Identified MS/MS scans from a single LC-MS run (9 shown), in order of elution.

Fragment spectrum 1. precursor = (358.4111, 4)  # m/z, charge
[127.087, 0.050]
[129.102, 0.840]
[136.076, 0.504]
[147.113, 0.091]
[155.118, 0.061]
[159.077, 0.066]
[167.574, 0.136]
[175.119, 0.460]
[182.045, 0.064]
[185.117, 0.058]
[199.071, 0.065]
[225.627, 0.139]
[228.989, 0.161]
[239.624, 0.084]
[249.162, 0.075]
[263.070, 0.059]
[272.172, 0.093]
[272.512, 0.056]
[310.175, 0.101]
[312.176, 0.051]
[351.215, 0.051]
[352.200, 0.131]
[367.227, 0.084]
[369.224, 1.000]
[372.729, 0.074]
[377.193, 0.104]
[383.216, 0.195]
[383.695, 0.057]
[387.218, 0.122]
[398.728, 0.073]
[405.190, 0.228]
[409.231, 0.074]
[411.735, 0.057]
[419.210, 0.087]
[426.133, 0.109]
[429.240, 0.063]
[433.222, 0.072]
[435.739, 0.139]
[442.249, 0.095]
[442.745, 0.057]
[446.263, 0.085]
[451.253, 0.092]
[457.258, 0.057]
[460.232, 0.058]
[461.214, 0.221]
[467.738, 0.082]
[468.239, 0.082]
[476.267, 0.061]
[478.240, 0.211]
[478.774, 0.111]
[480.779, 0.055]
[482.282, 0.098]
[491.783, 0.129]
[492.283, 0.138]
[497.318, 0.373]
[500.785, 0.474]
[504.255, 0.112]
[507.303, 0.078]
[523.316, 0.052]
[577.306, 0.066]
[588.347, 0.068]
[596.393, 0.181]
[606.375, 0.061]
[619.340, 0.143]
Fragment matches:
y(1)	175.119
y(2)	312.176
y(3)	383.216
y(4)	482.282
y(5)	619.340
y(5) 2+	310.175
y(6) 2+	383.695
y(7) 2+	419.210
y(8) 2+	467.738
b(3)	426.133
y(8)-CH4SO 2+	435.739
Y immonium	136.076
y(8) 2+ isotope	468.239
Candidates: {"YDM[Oxidation]APAM[Oxidation]HVAHR": "probable, 90%"}
Calculated mass: 1429.6231 Da

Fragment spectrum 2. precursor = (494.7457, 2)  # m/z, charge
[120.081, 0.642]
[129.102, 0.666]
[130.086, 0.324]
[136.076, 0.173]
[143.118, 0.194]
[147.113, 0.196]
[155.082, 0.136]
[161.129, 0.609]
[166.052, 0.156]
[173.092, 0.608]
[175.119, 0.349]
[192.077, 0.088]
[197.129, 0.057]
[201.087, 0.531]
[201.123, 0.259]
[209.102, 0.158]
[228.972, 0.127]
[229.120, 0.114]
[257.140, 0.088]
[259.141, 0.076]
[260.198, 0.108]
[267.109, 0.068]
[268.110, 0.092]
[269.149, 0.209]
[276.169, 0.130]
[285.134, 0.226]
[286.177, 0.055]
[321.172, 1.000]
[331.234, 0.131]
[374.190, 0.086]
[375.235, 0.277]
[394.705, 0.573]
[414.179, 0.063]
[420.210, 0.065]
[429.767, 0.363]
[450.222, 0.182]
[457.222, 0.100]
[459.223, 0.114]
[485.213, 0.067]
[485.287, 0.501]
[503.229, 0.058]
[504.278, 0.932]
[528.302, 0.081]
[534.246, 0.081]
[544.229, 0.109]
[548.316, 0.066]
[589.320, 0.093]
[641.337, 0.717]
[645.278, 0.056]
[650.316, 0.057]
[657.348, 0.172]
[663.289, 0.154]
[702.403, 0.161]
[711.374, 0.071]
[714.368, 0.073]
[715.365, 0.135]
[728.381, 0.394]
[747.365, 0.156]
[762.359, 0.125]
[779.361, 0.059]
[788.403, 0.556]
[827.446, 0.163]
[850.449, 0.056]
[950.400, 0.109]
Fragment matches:
y(1)	175.119
y(2)	276.169
y(3)	375.235
y(4)	504.278
y(5)	641.337
y(5) 2+	321.172
y(6)	788.403
y(6) 2+	394.705
y(7) 2+	459.223
b(2)	201.087
b(4)	485.213
y(2)-NH3	259.141
y(7)-H2O 2+	450.222
a(2)	173.092
a(4)	457.222
VT internal	201.123
EV internal	229.120
FH-CO internal	257.140
HE internal	267.109
FH internal	285.134
EFH internal	414.179
F immonium	120.081
Candidates: {"AEFHEVTR": "confident, 99%"}
Calculated mass: 987.4774 Da

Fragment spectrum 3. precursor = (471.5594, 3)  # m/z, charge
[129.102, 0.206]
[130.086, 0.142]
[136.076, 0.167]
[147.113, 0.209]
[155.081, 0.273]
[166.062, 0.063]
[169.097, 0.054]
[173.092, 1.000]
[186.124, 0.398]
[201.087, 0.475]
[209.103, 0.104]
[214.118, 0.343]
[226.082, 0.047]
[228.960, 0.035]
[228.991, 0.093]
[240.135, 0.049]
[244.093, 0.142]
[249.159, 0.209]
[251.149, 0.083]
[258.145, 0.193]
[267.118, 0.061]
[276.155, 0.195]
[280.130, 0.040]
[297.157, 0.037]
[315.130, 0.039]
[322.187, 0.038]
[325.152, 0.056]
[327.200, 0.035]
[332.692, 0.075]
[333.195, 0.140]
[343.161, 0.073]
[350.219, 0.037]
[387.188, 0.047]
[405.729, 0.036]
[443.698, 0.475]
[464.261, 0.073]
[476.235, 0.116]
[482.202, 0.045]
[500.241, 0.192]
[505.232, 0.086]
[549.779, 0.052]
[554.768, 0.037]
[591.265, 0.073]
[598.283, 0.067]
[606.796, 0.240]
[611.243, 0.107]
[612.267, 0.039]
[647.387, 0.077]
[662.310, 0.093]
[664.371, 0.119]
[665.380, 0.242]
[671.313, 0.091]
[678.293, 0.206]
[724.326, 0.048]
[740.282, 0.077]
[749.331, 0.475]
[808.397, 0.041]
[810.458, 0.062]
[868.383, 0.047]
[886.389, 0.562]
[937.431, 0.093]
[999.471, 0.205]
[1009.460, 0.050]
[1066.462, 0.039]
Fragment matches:
y(1)	147.113
y(2)	276.155
y(4)	476.235
y(5)	591.265
y(6)	678.293
y(7)	749.331
y(8)	886.389
y(8) 2+	443.698
y(9)	999.471
y(9) 2+	500.241
y(10) 2+	549.779
y(11) 2+	606.796
y(12) 2+	671.313
b(2)	201.087
b(3)	315.130
b(9)	937.431
y(1)-H2O	129.102
y(1)-NH3	130.086
y(2)-H2O	258.145
y(3)-H2O	387.188
y(8)-H2O	868.383
y(11)-NH3 2+	598.283
y(12)-H2O 2+	662.310
a(2)	173.092
NV-CO internal	186.124
HA internal	209.103
NV internal	214.118
EN-H2O internal	226.082
EN internal	244.093
IH internal	251.149
IHA internal	322.187
ENV-H2O internal	325.152
NVI internal	327.200
ENV internal	343.161
VIH internal	350.219
NVIH internal	464.261
Candidates: {"AENVIHASDAEEK": "confident, 99%"}
Calculated mass: 1411.6579 Da

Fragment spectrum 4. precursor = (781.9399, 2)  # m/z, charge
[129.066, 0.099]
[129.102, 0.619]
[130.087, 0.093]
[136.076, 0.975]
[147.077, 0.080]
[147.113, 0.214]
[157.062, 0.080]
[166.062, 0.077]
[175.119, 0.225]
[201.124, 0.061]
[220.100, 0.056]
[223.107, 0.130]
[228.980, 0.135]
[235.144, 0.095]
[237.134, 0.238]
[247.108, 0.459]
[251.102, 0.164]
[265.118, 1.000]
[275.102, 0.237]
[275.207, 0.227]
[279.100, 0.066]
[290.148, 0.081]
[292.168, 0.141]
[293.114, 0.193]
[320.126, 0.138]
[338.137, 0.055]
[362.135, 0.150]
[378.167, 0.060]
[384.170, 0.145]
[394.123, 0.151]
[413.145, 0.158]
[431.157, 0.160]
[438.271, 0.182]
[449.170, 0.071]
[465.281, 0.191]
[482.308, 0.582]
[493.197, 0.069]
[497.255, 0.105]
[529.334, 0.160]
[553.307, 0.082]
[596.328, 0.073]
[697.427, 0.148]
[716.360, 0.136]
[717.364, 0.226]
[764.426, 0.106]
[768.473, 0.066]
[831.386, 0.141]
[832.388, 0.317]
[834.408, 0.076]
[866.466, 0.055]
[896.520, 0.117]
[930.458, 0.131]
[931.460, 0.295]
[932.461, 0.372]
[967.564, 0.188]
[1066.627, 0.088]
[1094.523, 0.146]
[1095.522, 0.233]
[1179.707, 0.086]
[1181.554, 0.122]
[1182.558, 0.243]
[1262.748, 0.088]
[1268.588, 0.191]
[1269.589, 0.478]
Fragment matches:
y(1)	147.113
y(5)	529.334
y(7)	697.427
y(10)	896.520
y(11)	967.564
y(12)	1066.627
y(13)	1179.707
b(2)	237.134
b(3)	384.170
b(4)	497.255
b(5)	596.328
b(9)	866.466
y(1)-H2O	129.102
y(1)-NH3	130.087
y(14)-CH4SO	1262.748
Candidates: {"VHM[Oxidation]LVAGAAPAPATLK": "probable, 90%"}
Calculated mass: 1561.8650 Da

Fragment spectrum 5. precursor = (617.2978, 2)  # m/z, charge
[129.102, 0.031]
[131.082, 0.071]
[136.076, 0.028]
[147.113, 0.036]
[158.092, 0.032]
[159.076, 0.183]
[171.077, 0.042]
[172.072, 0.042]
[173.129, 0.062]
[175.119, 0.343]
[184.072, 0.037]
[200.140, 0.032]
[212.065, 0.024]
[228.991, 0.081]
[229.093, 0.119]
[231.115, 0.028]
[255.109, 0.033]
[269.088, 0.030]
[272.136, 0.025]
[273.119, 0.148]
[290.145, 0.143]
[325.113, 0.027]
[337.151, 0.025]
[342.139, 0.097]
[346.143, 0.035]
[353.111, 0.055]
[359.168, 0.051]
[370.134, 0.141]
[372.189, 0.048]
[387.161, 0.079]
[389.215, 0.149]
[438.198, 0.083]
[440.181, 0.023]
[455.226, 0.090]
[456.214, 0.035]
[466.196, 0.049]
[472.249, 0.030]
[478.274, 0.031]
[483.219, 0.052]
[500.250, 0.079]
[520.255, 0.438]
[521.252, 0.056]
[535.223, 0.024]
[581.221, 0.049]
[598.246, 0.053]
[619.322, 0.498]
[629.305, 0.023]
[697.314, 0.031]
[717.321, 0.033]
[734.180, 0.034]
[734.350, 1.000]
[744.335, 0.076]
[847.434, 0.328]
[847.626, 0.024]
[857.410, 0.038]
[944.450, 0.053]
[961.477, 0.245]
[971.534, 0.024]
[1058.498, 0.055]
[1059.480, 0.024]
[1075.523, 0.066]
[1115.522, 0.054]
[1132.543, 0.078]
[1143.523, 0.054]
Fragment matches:
y(1)	175.119
y(2)	290.145
y(3)	389.215
y(4)	520.255
y(5)	619.322
y(6)	734.350
y(7)	847.434
y(8)	961.477
y(9)	1075.523
y(10)	1132.543
b(2)	159.076
b(3)	273.119
b(4)	387.161
b(5)	500.250
b(9)	944.450
b(10)	1059.480
y(1)-NH3	158.092
y(2)-H2O	272.136
y(3)-NH3	372.189
y(6)-NH3	717.321
y(6)-NH3 2+	359.168
y(9)-NH3	1058.498
y(10)-NH3	1115.522
b(3)-H2O	255.109
b(4)-NH3	370.134
b(5)-NH3	483.219
b(6)-NH3	598.246
b(7)-NH3	697.314
a(2)	131.082
a(5)	472.249
GN internal	172.072
NN internal	229.093
VM internal	231.115
DVM internal	346.143
Candidates: {"TGNNLDVMVDR": "confident, 99%"}
Calculated mass: 1232.5819 Da

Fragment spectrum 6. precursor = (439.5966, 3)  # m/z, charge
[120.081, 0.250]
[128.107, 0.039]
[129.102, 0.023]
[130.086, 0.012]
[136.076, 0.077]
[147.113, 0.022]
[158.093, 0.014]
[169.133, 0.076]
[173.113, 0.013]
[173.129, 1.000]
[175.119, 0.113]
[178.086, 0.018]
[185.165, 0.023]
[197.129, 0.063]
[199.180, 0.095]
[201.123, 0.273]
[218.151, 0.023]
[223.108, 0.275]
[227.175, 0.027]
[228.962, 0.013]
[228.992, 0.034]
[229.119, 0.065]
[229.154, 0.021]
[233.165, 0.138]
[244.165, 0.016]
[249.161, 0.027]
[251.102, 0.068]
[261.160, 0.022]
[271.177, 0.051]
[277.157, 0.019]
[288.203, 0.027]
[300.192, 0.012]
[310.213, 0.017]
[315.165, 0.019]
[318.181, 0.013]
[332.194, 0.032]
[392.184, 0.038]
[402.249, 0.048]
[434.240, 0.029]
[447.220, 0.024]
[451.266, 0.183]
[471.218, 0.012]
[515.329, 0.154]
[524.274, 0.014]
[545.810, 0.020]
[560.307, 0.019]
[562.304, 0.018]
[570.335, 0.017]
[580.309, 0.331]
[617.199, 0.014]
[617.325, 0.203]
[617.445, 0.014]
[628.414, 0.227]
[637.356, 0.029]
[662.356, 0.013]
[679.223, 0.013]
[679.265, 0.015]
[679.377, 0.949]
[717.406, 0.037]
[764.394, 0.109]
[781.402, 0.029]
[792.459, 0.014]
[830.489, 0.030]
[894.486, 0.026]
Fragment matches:
y(1)	147.113
y(2)	244.165
y(6)	781.402
y(7)	894.486
y(9) 2+	545.810
b(2)	227.175
y(1)-H2O	129.102
y(1)-NH3	130.086
y(5)-CH4SO	570.335
y(6)-CH4SO	717.406
y(7)-CH4SO	830.489
a(2)	199.180
F immonium	120.081
Candidates: {"IIPVIFSM[Oxidation]RPK": "probable, 90%"}
Calculated mass: 1315.7686 Da

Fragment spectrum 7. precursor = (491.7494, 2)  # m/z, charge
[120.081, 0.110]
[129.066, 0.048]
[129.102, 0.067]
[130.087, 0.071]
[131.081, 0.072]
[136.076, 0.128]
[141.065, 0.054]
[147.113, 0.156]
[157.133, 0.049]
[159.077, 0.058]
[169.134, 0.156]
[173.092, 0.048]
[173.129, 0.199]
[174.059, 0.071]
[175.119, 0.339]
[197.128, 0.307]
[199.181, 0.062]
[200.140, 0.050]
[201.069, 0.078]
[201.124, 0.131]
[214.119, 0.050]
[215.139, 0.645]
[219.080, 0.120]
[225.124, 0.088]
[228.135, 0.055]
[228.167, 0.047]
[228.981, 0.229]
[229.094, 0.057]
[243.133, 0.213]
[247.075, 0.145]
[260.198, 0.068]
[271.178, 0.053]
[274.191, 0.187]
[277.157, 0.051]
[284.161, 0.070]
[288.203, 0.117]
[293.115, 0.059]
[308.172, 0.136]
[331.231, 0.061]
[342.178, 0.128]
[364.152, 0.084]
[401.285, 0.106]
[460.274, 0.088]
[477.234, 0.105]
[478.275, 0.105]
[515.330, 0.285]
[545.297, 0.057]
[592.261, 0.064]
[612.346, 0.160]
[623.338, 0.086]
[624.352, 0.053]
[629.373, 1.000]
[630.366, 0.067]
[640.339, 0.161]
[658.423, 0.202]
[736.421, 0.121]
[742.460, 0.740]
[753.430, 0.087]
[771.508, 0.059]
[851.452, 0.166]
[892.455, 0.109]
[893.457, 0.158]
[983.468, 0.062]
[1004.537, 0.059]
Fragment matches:
y(1)	147.113
y(2)	260.198
y(3)	331.231
y(4)	460.274
y(5)	623.338
y(6)	736.421
y(7)	851.452
b(2)	247.075
y(1)-H2O	129.102
y(1)-NH3	130.087
a(2)	219.080
Y immonium	136.076
Candidates: {"MDIYEAIK": "probable, 90%"}
Calculated mass: 981.4841 Da

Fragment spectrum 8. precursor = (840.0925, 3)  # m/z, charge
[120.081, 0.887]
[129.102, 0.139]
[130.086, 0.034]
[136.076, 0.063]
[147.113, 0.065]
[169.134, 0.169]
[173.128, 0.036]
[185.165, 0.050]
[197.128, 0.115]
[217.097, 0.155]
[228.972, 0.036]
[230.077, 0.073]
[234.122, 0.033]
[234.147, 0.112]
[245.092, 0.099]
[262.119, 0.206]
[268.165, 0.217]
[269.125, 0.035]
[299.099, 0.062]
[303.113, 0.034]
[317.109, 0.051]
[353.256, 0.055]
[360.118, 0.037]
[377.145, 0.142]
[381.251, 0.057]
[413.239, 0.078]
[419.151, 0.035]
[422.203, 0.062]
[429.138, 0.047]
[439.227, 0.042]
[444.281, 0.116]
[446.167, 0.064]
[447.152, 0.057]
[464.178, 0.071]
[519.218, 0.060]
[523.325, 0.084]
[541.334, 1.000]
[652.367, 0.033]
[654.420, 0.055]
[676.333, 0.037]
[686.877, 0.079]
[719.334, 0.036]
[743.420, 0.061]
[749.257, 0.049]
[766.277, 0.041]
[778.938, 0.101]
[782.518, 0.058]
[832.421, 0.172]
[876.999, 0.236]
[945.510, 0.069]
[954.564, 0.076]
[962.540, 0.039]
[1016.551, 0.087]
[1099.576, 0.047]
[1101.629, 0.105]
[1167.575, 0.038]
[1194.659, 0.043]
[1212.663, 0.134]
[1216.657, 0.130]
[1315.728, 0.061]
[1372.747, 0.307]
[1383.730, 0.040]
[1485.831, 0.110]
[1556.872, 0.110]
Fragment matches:
y(1)	147.113
y(2)	234.147
y(4)	444.281
y(5)	541.334
y(6)	654.420
y(7)	782.518
y(9)	954.564
y(10)	1101.629
y(11)	1216.657
y(12)	1315.728
y(13)	1372.747
y(13) 2+	686.877
y(14)	1485.831
y(14) 2+	743.420
y(15)	1556.872
y(15) 2+	778.938
y(17) 2+	876.999
y(19) 2+	962.540
b(2)	262.119
b(3)	377.145
b(4)	464.178
b(7)	766.277
y(1)-H2O	129.102
y(1)-NH3	130.086
y(5)-H2O	523.325
b(2)-NH3	245.092
b(3)-NH3	360.118
b(4)-H2O	446.167
b(4)-NH3	447.152
b(7)-NH3	749.257
a(2)	234.122
PV-CO internal	169.134
PV internal	197.128
ND internal	230.077
PVA internal	268.165
GNP internal	269.125
NDS-H2O internal	299.099
MGN internal	303.113
NDS internal	317.109
PVAI internal	381.251
F immonium	120.081
Candidates: {"FNDSMGNPVAIGVDFGDKIPPLSK": "confident, 99%"}
Calculated mass: 2517.2574 Da

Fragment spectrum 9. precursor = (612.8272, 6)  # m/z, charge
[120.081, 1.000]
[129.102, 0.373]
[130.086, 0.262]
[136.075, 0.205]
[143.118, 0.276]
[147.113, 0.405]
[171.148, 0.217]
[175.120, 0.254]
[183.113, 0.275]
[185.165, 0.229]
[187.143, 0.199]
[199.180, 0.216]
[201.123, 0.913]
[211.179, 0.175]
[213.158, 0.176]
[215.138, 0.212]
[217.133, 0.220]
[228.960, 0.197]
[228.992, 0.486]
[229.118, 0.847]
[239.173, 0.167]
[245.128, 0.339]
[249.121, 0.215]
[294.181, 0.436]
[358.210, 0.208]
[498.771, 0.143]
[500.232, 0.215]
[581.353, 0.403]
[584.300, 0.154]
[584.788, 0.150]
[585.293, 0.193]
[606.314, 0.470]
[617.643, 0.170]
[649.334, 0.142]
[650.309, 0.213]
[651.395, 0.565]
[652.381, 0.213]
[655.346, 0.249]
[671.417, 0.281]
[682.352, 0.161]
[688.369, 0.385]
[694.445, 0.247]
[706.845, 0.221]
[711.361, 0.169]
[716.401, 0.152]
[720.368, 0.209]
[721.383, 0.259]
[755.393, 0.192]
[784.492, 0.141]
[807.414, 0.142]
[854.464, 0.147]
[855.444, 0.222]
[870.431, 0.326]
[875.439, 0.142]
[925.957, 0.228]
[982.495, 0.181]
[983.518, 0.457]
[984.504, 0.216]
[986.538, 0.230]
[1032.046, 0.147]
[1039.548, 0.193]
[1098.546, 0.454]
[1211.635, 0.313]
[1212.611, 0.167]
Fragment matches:
y(1)	147.113
y(2)	294.181
y(5)	651.395
y(9)	1039.548
y(15) 2+	875.439
y(16) 2+	925.957
y(16) 3+	617.643
y(17) 2+	982.495
y(17) 3+	655.346
y(18) 2+	1032.046
y(18) 3+	688.369
y(19) 3+	721.383
b(2)	229.118
b(5)	585.293
b(7)	854.464
b(10)	1211.635
b(10) 2+	606.314
b(12) 2+	720.368
y(1)-H2O	129.102
y(1)-NH3	130.086
b(12)-H2O 2+	711.361
a(2)	201.123
VL-CO internal	185.165
LT-CO internal	187.143
VL internal	213.158
LT internal	215.138
PF-CO internal	217.133
PF internal	245.128
IPF internal	358.210
F immonium	120.081
Candidates: {"LDIDQLRLEDLDAVVLTHAHLDHSGMIPFLFK": "probable, 90%"}
Calculated mass: 3670.9181 Da

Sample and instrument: Sample conditions: organism: Metallosphaera javensis and Candidatus Micrarchaeota ARM-1; material: whole cells; treatment: co-culture with symbiont ARM-1. The protease used was trypsin. Mass spectrometer: Orbitrap Exploris 480. Fragmentation method: HCD.